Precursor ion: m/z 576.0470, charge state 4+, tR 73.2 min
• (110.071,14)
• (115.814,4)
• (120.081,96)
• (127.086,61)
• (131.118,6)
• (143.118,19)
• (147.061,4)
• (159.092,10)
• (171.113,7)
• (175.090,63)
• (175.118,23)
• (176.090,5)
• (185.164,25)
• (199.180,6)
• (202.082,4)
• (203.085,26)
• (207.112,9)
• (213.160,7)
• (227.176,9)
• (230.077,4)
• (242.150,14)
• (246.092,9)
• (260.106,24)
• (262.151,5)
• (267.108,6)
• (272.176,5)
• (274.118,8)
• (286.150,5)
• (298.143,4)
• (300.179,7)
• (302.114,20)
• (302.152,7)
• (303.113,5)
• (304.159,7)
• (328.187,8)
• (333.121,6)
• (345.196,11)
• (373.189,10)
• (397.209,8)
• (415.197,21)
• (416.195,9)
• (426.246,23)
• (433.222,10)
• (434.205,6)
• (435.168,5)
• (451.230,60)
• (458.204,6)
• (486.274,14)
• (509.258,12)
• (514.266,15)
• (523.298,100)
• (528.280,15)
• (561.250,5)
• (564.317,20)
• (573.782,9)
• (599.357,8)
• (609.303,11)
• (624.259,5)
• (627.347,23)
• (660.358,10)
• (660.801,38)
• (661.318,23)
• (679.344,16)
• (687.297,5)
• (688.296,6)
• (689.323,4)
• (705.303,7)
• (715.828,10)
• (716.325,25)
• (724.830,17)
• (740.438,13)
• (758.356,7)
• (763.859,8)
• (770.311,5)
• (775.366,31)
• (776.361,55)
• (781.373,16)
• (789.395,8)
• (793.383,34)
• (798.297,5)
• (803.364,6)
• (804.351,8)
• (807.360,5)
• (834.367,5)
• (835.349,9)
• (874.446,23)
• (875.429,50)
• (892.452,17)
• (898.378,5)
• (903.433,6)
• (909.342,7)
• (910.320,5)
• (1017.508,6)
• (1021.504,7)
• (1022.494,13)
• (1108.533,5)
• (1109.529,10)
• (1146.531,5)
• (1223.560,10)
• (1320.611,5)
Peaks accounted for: {"y5": 523.298, "y12^2+": 660.801, "y13-17^2+": 716.325, "a2": 185.164, "y1": 175.118, "y4": 426.246, "b5": 627.347, "internal DWI": 415.197, "y13^2+": 724.830, "y14^2+": 781.373, "internal DWII": 528.280, "b4": 514.266, "imm H": 110.071, "a4": 486.274, "b6": 740.438, "y9^2+": 509.258, "y11^2+": 609.303, "y6": 660.358, "imm W": 159.092, "y13-18^2+": 715.828, "y10^2+": 573.782, "internal LQCA": 416.195, "b3": 328.187, "y7": 789.395, "a5": 599.357, "b2": 213.160, "y9": 1017.508, "y10": 1146.531, "y12": 1320.611, "y5^2+": 262.151, "internal QCA": 303.113}
Call: LVDWIILQCAEDIEHPPPGR
Est. probability: 99%
Modified residues: none | Chemical formula: C104H161N27O30S | Calculated mass: 2300.1623 Da | Precursor error: -1.5 ppm | Explained intensity: 34% | Backbone bonds with an ion: 15 of 19 | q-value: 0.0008 | Neutral mass: 2300.159 Da | Order not fixed by the main ion series: L1-V2, D12-I13, P17-G19

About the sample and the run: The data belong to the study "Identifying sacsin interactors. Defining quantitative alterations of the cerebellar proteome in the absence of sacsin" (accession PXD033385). Organisms in this study: Homo sapiens and Mus musculus. Experimental condition: strain: C57BL/6; material: cerebellum; genotype: wild type; extract: whole tissue lysate (8 M urea); method: Orbitrap Exploris 480. Digestion: trypsin. Precursors were fragmented using HCD.